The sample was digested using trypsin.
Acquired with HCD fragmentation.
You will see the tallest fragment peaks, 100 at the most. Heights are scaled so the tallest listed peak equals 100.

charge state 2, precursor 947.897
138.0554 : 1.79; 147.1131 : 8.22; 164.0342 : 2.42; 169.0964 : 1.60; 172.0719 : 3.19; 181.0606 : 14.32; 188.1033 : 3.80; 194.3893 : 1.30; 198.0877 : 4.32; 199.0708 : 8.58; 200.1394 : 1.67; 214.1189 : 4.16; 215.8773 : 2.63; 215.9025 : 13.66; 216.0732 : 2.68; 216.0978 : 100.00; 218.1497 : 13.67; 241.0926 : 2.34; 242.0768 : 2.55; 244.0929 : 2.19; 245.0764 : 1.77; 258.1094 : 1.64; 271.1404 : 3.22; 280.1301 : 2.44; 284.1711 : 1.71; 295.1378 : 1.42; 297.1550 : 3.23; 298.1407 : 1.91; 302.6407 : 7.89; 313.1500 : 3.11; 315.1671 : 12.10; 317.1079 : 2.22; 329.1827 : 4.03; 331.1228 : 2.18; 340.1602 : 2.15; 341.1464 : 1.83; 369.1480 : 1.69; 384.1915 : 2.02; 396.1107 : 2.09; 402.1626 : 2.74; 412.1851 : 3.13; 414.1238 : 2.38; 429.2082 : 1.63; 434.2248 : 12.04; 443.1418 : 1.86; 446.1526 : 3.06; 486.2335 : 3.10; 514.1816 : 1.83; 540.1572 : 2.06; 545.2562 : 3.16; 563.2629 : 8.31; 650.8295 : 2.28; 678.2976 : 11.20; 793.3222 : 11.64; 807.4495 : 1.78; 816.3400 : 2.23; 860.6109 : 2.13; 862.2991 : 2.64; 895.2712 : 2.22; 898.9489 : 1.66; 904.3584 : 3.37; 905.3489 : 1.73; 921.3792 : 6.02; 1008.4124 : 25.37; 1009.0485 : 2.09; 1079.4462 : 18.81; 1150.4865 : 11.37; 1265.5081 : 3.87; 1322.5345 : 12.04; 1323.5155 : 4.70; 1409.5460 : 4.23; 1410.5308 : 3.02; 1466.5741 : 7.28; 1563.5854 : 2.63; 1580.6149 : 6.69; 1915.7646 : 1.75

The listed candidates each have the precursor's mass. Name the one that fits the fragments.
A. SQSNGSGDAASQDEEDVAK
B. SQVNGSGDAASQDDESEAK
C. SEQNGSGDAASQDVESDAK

Best fit: B
Matched ions (b and y): 3 for A, 19 for B and 2 for C.

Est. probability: 99%
Fragment assignments: {"216.0978": "b(2)", "1008.4124": "y(9)", "1079.4462": "y(10)", "218.1497": "y(2)", "315.1671": "b(3)", "1322.5345": "y(13)", "434.2248": "y(4)", "793.3222": "y(7)", "1150.4865": "y(11)", "678.2976": "y(6)", "199.0708": "b(2)-NH3", "563.2629": "y(5)", "147.1131": "y(1)", "1466.5741": "y(15)", "1580.6149": "y(16)", "921.3792": "y(8)", "198.0877": "b(2)-H2O", "214.1189": "VN internal", "329.1827": "y(3)-H2O", "1265.5081": "y(12)", "188.1033": "a(2)", "904.3584": "y(8)-NH3", "297.1550": "b(3)-H2O", "271.1404": "VNG internal", "172.0719": "NG internal", "545.2562": "y(5)-H2O", "412.1851": "b(4)-NH3", "486.2335": "b(5)", "446.1526": "SQDD internal", "402.1626": "ASQD internal", "1563.5854": "y(16)-NH3", "816.3400": "b(9)", "317.1079": "GSGD internal", "244.0929": "QD internal", "331.1228": "SQD internal", "298.1407": "b(3)-NH3", "245.0764": "DE internal", "200.1394": "y(2)-H2O", "258.1094": "DAA internal", "429.2082": "b(4)"}